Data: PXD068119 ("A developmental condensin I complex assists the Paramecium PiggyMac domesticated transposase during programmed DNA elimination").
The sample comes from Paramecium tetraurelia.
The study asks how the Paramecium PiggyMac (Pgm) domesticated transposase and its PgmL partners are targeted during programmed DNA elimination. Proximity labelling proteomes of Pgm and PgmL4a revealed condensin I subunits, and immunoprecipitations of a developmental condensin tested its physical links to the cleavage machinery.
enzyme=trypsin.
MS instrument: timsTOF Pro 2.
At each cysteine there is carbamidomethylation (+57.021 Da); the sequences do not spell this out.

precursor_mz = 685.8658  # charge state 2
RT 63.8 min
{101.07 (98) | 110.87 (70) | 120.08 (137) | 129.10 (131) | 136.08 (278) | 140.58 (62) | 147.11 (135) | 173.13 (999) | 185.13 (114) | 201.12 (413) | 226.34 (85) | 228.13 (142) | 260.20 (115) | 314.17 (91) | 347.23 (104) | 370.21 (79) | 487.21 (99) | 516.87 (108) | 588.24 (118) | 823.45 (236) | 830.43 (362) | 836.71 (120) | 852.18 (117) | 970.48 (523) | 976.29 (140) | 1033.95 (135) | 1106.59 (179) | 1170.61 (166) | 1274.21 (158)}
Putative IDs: {"TVTVM[+15.9949]DVVYSLK": 0.99}
Chemical formula: C61H103N13O20S; Calculated monoisotopic mass: 1369.7163 Da; Backbone bonds with an ion: 6 of 11; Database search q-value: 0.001; Species: Paramecium tetraurelia
Ion assignments: 173.13 = a2, 970.48 = y8, 201.12 = b2, 136.08 = imm Y, 823.45 = y7, 1170.61 = y10, 147.11 = y1, 129.10 = y1-18, 260.20 = y2, 347.23 = y3, 314.17 = DVV internal